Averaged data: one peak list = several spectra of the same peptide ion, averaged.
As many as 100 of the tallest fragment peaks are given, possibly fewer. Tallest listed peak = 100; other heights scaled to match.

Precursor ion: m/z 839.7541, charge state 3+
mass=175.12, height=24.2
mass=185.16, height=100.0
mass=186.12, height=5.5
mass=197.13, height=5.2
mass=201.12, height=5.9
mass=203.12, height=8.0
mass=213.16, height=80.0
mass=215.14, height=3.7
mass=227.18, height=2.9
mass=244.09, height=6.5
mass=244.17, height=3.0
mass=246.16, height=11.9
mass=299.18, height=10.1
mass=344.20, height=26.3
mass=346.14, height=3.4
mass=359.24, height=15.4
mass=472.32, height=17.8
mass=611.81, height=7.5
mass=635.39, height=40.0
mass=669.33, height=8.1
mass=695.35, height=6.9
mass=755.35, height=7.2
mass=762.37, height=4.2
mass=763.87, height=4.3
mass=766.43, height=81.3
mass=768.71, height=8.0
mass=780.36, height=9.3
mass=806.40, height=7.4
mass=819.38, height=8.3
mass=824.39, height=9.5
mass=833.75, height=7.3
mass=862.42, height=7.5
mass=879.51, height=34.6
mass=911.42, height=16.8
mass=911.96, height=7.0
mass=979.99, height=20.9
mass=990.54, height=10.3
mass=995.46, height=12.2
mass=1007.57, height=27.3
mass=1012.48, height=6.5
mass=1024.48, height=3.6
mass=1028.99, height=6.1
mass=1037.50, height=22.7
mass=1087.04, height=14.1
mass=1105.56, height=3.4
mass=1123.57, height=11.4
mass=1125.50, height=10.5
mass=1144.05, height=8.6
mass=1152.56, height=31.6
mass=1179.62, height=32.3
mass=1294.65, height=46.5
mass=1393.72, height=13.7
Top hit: VIMVDHEGN(+0.98)KVDGDQIMYIIAR
Probability: 99%
Formula: C109H177N29O35S2 | Calculated monoisotopic mass: 2516.2403 Da | Bonds covered: 15 of 21 | Source protein: Phosphoglucosamine mutase (glmM, P31120) | Order taken from the database: V1-I2, V4-H6, G8-K10, G13-D14
Interpreted peaks:
y1	175.12
a2	185.16
b2	213.16
internal II	227.18
internal DQ	244.09
y2	246.16
b3	344.20
internal MVD	346.14
y3	359.24
y4	472.32
y5	635.39
b6	695.35
y6	766.43
b7	824.39
precursor-H2O+++	833.75
y7	879.51
y16++	911.96
y8-NH3	990.54
y8	1007.57
y18-H2O++	1028.99
y20-H2O++	1144.05
y10	1179.62
y11	1294.65
y12	1393.72

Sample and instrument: The sample analysed here came from Escherichia coli. Fragmented by HCD.